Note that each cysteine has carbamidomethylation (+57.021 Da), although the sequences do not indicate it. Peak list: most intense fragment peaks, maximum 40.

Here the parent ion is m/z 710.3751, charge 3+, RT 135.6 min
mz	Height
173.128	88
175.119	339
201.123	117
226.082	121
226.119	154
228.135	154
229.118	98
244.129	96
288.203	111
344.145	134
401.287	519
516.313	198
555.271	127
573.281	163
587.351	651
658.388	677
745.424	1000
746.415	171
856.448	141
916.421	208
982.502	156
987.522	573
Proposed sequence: VGSLTDVEDILNQSAADILR (prob. 0.99)
PTMs: none
Precursor error: +1.1 ppm
Share of listed intensity explained: 93%
Bond coverage: 11 of 19
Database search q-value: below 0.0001
Organism: Danio rerio
Precursor neutral mass: 2128.103 Da
Order taken from the database: V1-S3, L4-D6, V7-D9, N12-Q13
Ions assigned:
int(SL-CO)	173.128
y_1	175.119
int(SL)	201.123
b_3-H2O	226.119
int(LN)	228.135
int(VE)	229.118
b_3	244.129
y_2	288.203
int(DVE)	344.145
y_3	401.287
y_4	516.313
b_6-H2O	555.271
b_6	573.281
y_5	587.351
y_6	658.388
y_7	745.424
y_8-NH3	856.448
b_9	916.421
y_9	987.522

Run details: Sample species: Danio rerio. Conditions of this sample: material: whole larvae; time: 6 days post fertilization. Protease used: trypsin. The instrument used was Q Exactive.